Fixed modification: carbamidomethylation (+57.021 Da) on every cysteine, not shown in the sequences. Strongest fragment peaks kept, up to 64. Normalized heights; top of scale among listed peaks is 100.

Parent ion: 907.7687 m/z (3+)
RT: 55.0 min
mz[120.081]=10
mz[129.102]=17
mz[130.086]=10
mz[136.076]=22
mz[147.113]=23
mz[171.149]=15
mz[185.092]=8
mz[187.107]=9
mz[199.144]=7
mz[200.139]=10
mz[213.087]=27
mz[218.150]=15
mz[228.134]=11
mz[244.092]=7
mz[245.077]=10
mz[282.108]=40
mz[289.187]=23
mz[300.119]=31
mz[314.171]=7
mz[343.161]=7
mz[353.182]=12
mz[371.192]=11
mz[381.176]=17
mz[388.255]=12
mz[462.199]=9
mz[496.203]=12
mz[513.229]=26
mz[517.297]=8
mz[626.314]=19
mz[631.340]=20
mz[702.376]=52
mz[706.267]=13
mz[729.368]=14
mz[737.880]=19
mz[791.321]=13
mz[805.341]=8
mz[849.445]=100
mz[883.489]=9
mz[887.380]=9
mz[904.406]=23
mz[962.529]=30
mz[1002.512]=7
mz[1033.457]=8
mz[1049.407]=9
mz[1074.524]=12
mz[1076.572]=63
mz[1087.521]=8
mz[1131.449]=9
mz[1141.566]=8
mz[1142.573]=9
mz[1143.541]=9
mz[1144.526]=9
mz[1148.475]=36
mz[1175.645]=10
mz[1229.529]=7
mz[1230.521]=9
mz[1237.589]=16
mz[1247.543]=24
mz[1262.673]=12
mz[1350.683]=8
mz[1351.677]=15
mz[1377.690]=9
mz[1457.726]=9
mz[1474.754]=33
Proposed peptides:
  VVDESM(ox)NLEDVPDSVNLFANEVAAK: 99%
Elemental formula: C116H185N29O44S
Monoisotopic mass: 2720.2851 Da
Backbone bonds with an ion: 20 of 24
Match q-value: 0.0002
Protein match: A-kinase anchor protein SPHKAP (SPHKAP, Q2M3C7)
Position in protein: 1021-1045
Labelled peaks: 849.445 y8, 1076.572 y10, 702.376 y7, 282.108 internal PDS-H2O, 1148.475 b10, 1474.754 y14, 300.119 internal PDS, 962.529 y9, 213.087 internal PD, 513.229 internal PDSVN, 1247.543 b11, 289.187 y3, 904.406 b8, 147.113 y1, 631.340 y6, 737.880 y14++, 626.314 internal PDSVNL, 129.102 y1-H2O, 218.150 y2, 171.149 a2, 729.368 y14-NH3++, 791.321 b7, 388.255 y4, 1262.673 y12, 228.134 internal NL, 371.192 internal EVAA, 1175.645 y11, 130.086 y1-NH3, 200.139 y2-H2O, 245.077 internal DE, 120.081 imm. F, 1230.521 b11-NH3, 1457.726 y14-NH3, 187.107 internal SV, 1377.690 y13, 887.380 b8-NH3, 1131.449 b10-NH3, 462.199 internal SM(ox)NL, 1087.521 y20-H2O++, 517.297 y5, 1033.457 b9, 185.092 internal PD-CO, 343.161 internal NEV, 199.144 b2, 314.171 b3, 244.092 internal NE, 1229.529 b11-H2O

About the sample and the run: Sample from Homo sapiens. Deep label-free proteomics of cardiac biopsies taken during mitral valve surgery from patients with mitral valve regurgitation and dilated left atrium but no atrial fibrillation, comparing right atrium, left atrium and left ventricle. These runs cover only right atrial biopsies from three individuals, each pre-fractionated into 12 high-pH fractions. Recorded for this sample: material: right atrium biopsy; clinical group: mitral valve regurgitation; fraction: 1. Digest: trypsin. Instrument: Q Exactive (fragmentation by HCD).